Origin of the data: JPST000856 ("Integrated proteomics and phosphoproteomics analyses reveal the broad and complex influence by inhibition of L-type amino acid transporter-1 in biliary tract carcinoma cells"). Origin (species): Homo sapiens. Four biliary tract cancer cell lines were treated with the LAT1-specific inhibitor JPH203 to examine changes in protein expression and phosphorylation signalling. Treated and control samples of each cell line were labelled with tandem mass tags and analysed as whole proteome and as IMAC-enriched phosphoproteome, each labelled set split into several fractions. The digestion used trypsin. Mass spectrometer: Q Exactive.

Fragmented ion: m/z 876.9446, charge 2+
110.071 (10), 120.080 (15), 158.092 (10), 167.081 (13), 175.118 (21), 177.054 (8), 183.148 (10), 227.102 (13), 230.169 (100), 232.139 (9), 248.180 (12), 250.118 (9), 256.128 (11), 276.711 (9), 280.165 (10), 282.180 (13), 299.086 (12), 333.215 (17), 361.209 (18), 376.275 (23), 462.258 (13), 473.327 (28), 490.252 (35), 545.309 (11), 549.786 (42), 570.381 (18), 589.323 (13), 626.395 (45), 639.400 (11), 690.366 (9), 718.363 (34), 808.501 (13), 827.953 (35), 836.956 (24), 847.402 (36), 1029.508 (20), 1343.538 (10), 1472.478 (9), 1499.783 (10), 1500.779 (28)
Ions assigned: 158.092 y1-NH3, 175.118 y1, 230.169 whole tag, 232.139 y2, 282.180 internal-PLA, 333.215 a1, 361.209 b1, 462.258 a2, 490.252 b2, 589.323 b3, 626.395 y6, 690.366 a4, 718.363 b4, 808.501 y8-H3PO4, 827.953 p-H3PO4++, 847.402 b5, 1029.508 b7-H3PO4
Candidates, best first:
- (tmt)-MEVEELS(ph)PLALGR, probability 99%
Chemical formula: C70[13C]4H127N17[15N]O26PS
Calculated monoisotopic mass: 1751.8732 Da
Intensity explained: 56%
Backbone bonds with an ion: 8 of 12
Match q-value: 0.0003
Source protein: M-phase inducer phosphatase 2 (CDC25B, P30305)
Residues: 243-255
Species: Homo sapiens
Precursor neutral mass: 1751.875 Da